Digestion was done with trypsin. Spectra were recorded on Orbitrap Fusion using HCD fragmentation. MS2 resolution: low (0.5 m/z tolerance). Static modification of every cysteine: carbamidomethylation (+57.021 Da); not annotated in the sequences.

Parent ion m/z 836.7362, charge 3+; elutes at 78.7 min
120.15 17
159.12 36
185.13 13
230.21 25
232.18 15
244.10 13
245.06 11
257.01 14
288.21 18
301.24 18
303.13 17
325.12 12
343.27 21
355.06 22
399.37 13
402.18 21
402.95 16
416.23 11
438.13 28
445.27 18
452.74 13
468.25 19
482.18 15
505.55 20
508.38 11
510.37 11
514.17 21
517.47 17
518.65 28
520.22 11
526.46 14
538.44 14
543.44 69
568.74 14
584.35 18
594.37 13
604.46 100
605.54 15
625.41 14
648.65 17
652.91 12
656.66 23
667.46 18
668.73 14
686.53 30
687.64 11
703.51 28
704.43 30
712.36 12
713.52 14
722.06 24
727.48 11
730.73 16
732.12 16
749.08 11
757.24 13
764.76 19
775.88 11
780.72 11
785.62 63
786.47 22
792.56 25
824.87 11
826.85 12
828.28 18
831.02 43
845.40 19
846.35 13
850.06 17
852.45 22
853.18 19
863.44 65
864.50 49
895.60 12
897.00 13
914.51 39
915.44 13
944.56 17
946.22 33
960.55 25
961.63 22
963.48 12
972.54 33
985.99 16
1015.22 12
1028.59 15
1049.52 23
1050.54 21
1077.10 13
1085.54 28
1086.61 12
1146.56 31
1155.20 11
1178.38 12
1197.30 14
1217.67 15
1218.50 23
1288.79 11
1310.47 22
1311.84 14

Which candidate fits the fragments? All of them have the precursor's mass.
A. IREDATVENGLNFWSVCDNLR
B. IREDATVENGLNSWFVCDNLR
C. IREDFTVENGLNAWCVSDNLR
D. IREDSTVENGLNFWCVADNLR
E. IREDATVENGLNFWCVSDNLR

Option E.

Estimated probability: 99%
Peak identities: 288.21 -> y2; 402.18 -> y3; 517.47 -> y4; 604.46 -> y5; 703.51 -> y6; 863.44 -> y7; 1049.52 -> y8; 712.36 -> y11(2+); 399.37 -> b3; 686.53 -> b6; 785.62 -> b7; 914.51 -> b8; 1028.59 -> b9; 1085.54 -> b10; 543.44 -> b10(2+); 730.73 -> b13(2+); 831.02 -> precursor-H2O(3+); 120.15 -> F immonium; 159.12 -> W immonium; 605.54 -> y5 iso1; 687.64 -> b6 iso1; 786.47 -> b7 iso1; 915.44 -> b8 iso1; 1086.61 -> b10 iso1